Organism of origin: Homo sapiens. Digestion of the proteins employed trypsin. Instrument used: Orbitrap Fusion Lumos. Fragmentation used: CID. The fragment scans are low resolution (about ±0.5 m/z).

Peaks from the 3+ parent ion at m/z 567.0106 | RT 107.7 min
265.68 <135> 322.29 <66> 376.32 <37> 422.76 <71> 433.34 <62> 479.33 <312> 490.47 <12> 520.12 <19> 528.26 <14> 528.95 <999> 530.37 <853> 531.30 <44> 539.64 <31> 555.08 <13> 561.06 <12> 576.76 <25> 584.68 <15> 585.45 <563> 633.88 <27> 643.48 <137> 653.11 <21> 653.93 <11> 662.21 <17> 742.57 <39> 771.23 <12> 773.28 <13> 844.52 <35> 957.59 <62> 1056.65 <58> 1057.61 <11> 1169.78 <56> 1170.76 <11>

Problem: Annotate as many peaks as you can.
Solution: y1 +K(+229.16) = 376.32 | y2 +G = 433.34 | y3 +P = 530.37 | y3^2 = 265.68 | y4 +L = 643.48 | y4^2 = 322.29 | y5 +V = 742.57 | b7 = 844.52 | b7^2 = 422.76 | b8 +L = 957.59 | b8^2 = 479.33 | b9 +V = 1056.65 | b9^2 = 528.95 | b10 +L = 1169.78 | b10^2 = 585.45 | b11^2 +P = 633.88 | y3 13C = 531.30 | b9 13C = 1057.61 | b10 13C = 1170.76

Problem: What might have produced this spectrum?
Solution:
1) (+229.16)-GVDASNALVLPGK(+229.16), 0.99

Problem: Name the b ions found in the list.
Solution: b7, b8, b9, b10 and b11.

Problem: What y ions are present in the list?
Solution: y1, y2, y3, y4 and y5.

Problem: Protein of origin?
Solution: Probable ATP-dependent RNA helicase DHX37 (DHX37, Q8IY37), residues 42 to 54.

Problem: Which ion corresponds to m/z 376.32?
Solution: The ion at m/z 376.32 is y1, corresponding to the last residue (K), charge 1+.